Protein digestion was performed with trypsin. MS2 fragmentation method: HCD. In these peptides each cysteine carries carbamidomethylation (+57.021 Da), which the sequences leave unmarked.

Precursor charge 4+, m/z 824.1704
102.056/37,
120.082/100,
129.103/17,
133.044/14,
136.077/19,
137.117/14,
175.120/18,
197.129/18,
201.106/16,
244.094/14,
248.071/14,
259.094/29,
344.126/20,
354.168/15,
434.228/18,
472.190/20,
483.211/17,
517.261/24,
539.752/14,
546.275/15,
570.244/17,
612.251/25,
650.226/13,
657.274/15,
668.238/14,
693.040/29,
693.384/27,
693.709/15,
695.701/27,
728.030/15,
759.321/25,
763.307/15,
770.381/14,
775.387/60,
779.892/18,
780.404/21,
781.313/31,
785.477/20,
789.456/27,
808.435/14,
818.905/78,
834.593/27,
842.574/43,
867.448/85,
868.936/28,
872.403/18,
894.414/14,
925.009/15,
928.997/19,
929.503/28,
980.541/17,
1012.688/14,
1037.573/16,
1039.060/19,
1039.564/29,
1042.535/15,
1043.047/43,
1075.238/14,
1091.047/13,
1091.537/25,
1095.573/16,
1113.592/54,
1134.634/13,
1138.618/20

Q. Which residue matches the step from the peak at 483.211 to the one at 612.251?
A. With a residue mass of 129.043, glutamate (E) matches the gap of 129.040.

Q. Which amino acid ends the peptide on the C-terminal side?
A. R (arginine).

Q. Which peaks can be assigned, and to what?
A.
m/z 175.120: y1 +R
m/z 770.381: y7
m/z 867.448: y8 +P
m/z 434.228: y8^2
m/z 980.541: y9 +I
m/z 1095.573: y10 +D
m/z 775.387: y14^2
m/z 517.261: y14^3
m/z 818.905: y15^2 +S
m/z 546.275: y15^3
m/z 1091.047: y20^2
m/z 354.168: b3 +(pyro)-QLE
m/z 483.211: b4 +E
m/z 612.251: b5 +E
m/z 759.321: b6 +F
m/z 872.403: b7 +L
m/z 1113.592: b9 +KI
m/z 779.892: b13^2
m/z 1091.537: b19-NH3^2
m/z 197.129: a2
m/z 259.094: int. EE
m/z 570.244: int. PEDLD
m/z 102.056: immonium E
m/z 120.082: immonium F

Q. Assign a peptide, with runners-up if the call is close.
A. (pyro)-QLEEEFLKIPSNFVSPEDLDIPGHASKDR, 0.99